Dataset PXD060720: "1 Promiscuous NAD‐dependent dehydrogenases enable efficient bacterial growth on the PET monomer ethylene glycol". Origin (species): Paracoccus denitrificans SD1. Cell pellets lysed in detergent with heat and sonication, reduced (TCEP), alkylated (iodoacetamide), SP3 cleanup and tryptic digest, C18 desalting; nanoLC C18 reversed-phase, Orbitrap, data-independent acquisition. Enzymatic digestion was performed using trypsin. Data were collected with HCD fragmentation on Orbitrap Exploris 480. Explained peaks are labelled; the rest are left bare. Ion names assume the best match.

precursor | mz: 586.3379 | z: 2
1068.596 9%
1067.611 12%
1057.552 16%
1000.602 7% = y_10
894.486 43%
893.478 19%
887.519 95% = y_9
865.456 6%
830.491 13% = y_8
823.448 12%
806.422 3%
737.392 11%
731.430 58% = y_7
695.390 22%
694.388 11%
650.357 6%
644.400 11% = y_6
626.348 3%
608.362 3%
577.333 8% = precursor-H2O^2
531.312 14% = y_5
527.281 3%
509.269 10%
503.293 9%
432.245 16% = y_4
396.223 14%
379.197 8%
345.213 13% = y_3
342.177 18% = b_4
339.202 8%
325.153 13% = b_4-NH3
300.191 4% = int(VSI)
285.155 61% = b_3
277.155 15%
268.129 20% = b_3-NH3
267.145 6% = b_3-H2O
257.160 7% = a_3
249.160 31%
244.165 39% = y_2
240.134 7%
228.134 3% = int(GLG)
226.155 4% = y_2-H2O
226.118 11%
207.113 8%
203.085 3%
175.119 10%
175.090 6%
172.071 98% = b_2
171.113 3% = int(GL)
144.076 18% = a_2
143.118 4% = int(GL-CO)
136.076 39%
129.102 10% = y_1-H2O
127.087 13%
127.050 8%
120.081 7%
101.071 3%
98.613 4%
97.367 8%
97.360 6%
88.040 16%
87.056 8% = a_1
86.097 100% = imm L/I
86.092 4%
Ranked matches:
  NGLGVSIVSTPK (0.99)
PTMs: none | Monoisotopic mass: 1170.6608 Da | Precursor mass error: +0.3 ppm | Matched intensity: 60% | Bonds covered: 9 of 11 | Protein match: Small ribosomal subunit protein uS8 (rpsH, A1B041) | Residues: 99-110 | Order not fixed by the main ion series: N1-G2, P11-K12